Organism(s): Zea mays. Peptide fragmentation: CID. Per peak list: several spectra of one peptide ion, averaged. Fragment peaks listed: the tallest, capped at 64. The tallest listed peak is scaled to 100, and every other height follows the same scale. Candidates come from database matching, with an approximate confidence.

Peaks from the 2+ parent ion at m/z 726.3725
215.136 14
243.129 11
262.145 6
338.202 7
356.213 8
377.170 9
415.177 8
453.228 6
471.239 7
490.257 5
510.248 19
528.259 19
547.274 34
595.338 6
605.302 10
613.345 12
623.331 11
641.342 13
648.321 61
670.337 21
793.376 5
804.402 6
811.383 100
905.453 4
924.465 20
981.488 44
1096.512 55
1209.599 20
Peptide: ELLDGLYTGIDSR (0.99)
Theoretical neutral mass: 1450.7304 Da
Share of listed intensity explained: 94%
Backbone bonds with an ion: 10 of 12
Peak annotations:
m/z 215.136: a2
m/z 243.129: b2
m/z 262.145: y2
m/z 338.202: b3-H2O
m/z 356.213: b3
m/z 377.170: y3
m/z 453.228: b4-H2O
m/z 471.239: b4
m/z 490.257: y4
m/z 510.248: b5-H2O
m/z 528.259: b5
m/z 547.274: y5
m/z 605.302: y11^2+
m/z 613.345: a6
m/z 623.331: b6-H2O
m/z 641.342: b6
m/z 648.321: y6
m/z 793.376: y7-H2O
m/z 804.402: b7
m/z 811.383: y7
m/z 905.453: b8
m/z 924.465: y8
m/z 981.488: y9
m/z 1096.512: y10
m/z 1209.599: y11